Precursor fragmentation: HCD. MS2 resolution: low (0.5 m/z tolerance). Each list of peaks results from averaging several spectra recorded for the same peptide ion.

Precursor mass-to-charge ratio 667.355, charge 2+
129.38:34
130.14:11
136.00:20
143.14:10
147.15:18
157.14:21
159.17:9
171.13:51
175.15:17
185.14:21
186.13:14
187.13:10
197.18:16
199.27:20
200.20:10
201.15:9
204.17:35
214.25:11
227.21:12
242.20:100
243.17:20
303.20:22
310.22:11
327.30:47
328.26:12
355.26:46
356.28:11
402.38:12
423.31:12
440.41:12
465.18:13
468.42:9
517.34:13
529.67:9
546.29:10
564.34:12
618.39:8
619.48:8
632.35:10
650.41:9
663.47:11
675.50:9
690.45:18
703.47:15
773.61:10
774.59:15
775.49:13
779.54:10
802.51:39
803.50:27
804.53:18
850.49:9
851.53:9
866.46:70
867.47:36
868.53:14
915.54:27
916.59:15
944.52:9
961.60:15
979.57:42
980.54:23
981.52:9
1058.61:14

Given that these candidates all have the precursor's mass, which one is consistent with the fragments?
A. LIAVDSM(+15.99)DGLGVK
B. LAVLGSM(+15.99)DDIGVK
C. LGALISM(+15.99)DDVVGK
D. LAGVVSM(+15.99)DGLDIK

Answer: C
Match counts for b and y ions: 3 for A, 5 for B, 14 for C and 5 for D.

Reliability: high, 99%
Fragment ions:
b3: 242.20
y8: 866.46
b2: 171.13
a4: 327.30
b4: 355.26
y9: 979.57
y8 M+1: 867.47
y2: 204.17
y9 M+1: 980.54
y3: 303.20
y1: 147.15
y5: 517.34
a5: 440.41
y4: 402.38
b4 M+1: 356.28
a3: 214.25
y7: 779.54
y6: 632.35
a2: 143.14
b5: 468.42